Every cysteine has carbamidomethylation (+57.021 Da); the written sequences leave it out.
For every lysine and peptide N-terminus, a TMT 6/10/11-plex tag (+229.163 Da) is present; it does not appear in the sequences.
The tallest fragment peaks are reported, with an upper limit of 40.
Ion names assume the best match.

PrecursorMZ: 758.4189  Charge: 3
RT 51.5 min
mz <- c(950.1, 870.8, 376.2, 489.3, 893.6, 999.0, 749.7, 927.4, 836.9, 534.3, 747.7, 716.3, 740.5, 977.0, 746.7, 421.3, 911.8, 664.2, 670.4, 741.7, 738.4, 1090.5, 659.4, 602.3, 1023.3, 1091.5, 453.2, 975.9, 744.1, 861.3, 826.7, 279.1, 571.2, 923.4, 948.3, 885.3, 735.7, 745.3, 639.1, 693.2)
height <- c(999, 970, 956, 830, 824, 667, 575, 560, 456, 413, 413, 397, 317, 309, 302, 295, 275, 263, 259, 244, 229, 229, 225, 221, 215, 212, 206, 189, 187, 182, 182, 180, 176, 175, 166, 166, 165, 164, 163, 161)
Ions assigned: 421.3 (y3 +VFR), 534.3 (y4 +I), 1090.5 (y9), 602.3 (y10(2+) +I), 571.2 (b3 +VIE), 670.4 (b4 +V), 870.8 (b14(2+)), 927.4 (b15(2+) +I), 861.3 (b14-18(2+))
Candidates, best first:
- VIEVGNNDIDDVNIIVFR - 0.90
Intensity explained: 23%
Bonds covered: 6 of 17

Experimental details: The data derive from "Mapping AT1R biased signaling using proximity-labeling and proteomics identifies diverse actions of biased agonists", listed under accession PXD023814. Sample: Homo sapiens. enzyme=trypsin. Dissociation method: CID. Fragments were measured at unit resolution, so match them within 0.5 m/z.